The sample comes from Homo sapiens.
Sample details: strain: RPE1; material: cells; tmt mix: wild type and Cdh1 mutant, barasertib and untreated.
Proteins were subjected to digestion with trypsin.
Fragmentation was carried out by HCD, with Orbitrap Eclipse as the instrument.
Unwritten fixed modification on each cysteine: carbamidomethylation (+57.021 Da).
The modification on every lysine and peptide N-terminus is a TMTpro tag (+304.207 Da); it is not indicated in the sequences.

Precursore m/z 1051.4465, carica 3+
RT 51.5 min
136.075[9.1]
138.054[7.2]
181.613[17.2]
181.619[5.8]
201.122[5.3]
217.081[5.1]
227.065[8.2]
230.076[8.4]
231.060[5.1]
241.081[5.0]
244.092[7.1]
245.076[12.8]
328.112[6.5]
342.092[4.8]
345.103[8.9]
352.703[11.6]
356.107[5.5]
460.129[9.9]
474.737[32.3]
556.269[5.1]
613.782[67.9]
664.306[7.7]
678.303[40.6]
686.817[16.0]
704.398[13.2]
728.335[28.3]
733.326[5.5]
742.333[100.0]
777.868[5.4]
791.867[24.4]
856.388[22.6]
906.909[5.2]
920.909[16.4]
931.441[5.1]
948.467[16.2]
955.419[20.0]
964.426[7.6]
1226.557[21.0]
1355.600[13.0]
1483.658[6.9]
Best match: RQDEDYDEQVEESLQDEDDNDVY
Confidence: 0.90
Mods: only the fixed ones; Mass error: -0.3 ppm; Bond coverage: 10 of 22; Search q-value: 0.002; From protein: Importin-5 (IPO5, O00410); Residues: 815-837; Precursor neutral mass: 3151.318 Da; Peptide ends: one end was not made by the enzyme
What each peak is:
- immonium Y, 136.075
- SL internal, 201.122
- ES internal, 217.081
- DE-H2O internal, 227.065
- DN internal, 230.076
- DD internal, 231.060
- QD internal, 244.092
- DE internal, 245.076
- DDN internal, 345.103
- b3(2+), 352.703
- DDND internal, 460.129
- b5(2+), 474.737
- b6(2+), 556.269
- b7(2+), 613.782
- b8(2+), 678.303
- b3, 704.398
- b9-H2O(2+), 733.326
- b9(2+), 742.333
- b10(2+), 791.867
- b11(2+), 856.388
- b12(2+), 920.909
- b5-NH3, 931.441
- b5, 948.467
- b13-H2O(2+), 955.419
- b13(2+), 964.426
- b7, 1226.557
- b8, 1355.600
- b9, 1483.658